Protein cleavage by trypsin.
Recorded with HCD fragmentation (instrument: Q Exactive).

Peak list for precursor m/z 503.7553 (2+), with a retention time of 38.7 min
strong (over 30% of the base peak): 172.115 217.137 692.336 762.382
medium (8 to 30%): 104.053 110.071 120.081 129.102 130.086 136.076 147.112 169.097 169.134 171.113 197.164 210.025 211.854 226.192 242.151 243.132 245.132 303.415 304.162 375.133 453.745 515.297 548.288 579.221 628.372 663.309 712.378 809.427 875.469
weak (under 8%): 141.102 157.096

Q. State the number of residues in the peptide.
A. 8 amino acid residues.

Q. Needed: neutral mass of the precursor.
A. 1005.496 Da, calculated as (m/z − 1.00728) × 2.

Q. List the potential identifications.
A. {"MIVDC[Carbamidomethyl]LQK": "99%"}

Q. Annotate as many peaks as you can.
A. imm M at 104.053 | y1-18 at 129.102 | y1-17 at 130.086 | y1 at 147.112 | a2 at 217.137 | int LQ at 242.151 | b2 at 245.132 | int VDC[Carbamidomethyl] at 375.133 | y4 at 548.288 | y5 at 663.309 | y6 at 762.382 | y7 at 875.469

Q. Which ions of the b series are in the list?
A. b2.